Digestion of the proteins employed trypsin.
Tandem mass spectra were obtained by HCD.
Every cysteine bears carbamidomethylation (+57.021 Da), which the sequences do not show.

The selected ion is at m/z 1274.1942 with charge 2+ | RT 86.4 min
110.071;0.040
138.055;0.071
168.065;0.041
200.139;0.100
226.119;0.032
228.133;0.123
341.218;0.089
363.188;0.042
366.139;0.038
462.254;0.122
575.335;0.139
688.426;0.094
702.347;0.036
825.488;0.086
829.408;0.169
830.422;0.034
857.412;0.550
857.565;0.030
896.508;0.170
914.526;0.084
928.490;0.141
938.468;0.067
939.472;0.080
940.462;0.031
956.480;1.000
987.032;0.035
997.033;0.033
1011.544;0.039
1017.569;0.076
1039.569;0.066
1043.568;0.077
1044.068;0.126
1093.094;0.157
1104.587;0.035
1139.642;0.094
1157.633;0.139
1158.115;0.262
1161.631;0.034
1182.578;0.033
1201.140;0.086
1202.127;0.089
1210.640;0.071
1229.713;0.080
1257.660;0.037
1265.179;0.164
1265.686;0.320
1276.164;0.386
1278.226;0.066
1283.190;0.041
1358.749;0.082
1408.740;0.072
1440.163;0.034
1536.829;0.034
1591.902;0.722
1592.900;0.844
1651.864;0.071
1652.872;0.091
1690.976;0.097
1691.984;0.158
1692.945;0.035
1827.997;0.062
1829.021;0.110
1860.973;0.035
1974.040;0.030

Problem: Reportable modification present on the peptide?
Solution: None.

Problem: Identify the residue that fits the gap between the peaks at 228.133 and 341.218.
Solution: The residue matching the gap of 113.085 is leucine or isoleucine (L/I), residue mass 113.084.

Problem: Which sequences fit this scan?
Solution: NLLESYHVPELIKDAHLLVESK (secure, 99%)

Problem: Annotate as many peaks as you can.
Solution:
m/z 363.188: y3 +ESK
m/z 462.254: y4 +V
m/z 575.335: y5 +L
m/z 688.426: y6 +L
m/z 825.488: y7 +H
m/z 896.508: y8 +A
m/z 1011.544: y9 +D
m/z 1139.642: y10 +K
m/z 1591.902: y14
m/z 1690.976: y15 +V
m/z 1827.997: y16 +H
m/z 914.526: y16 2+
m/z 1039.569: y18 2+ +SY
m/z 228.133: b2 +NL
m/z 341.218: b3 +L
m/z 857.412: b7
m/z 956.480: b8 +V
m/z 1182.578: b10 +PE
m/z 1408.740: b12 +LI
m/z 1536.829: b13 +K
m/z 1651.864: b14 +D
m/z 987.032: b17 2+ +AHL
m/z 1043.568: b18 2+ +L
m/z 1093.094: b19 2+ +V
m/z 1157.633: b20 2+ +E
m/z 1201.140: b21 2+ +S
m/z 1974.040: y17-NH3
m/z 702.347: b6-H2O
m/z 938.468: b8-H2O
m/z 939.472: b8-NH3
m/z 200.139: a2
m/z 928.490: a8
m/z 1265.179: precursor-H2O 2+
m/z 1265.686: precursor-NH3 2+
m/z 110.071: immonium H
m/z 1044.068: b18 2+ M+1
m/z 1592.900: y14 M+1
m/z 1652.872: b14 M+1
m/z 1691.984: y15 M+1

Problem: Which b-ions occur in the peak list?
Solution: b2, b3, b7, b8, b10, b12, b13, b14, b17, b18, b19, b20 and b21.